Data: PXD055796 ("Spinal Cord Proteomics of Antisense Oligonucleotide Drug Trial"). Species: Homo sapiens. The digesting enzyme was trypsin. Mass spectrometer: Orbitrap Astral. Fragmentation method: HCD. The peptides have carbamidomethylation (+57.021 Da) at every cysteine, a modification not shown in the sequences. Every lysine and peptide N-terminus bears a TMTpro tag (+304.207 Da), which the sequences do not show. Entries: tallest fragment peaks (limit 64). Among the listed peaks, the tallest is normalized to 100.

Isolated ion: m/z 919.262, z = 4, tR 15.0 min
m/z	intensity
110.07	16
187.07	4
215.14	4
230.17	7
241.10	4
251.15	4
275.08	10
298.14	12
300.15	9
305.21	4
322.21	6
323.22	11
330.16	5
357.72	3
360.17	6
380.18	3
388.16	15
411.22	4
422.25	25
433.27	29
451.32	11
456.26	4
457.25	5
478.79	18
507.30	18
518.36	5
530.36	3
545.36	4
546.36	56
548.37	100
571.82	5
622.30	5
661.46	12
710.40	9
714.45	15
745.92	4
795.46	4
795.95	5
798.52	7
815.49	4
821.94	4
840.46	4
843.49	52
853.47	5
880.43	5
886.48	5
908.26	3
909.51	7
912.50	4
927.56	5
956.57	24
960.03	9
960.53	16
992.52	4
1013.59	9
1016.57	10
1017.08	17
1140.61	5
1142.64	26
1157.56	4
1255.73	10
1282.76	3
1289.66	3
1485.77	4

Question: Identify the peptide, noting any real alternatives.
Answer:
1) QLPAEIGELCNLITLDVAHNQLEHLPK, probability 0.99

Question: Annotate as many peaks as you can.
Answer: H immonium 110.07, internal GE 187.07, internal IT 215.14, internal HL 251.15, internal CN 275.08, internal PAE 298.14, internal EIG 300.15, cleaved tag 305.21, internal TLD 330.16, internal LCN 388.16, internal LPAE 411.22, b1 433.27, y1 451.32, a2 518.36, y2-H2O 530.36, b2 546.36, y2 548.37, y3 661.46, y9^2 710.40, b4 714.45, y10^2 745.92, y11^2 795.46, y11^2 iso1 795.95, y4 798.52, a5 815.49, b5 843.49, y13^2 909.51, y5 927.56, b6 956.57, y14^2 960.03, y14^2 iso1 960.53, b7 1013.59, y15^2 1016.57, y15^2 iso1 1017.08, b8 1142.64, b9 1255.73, y8 1282.76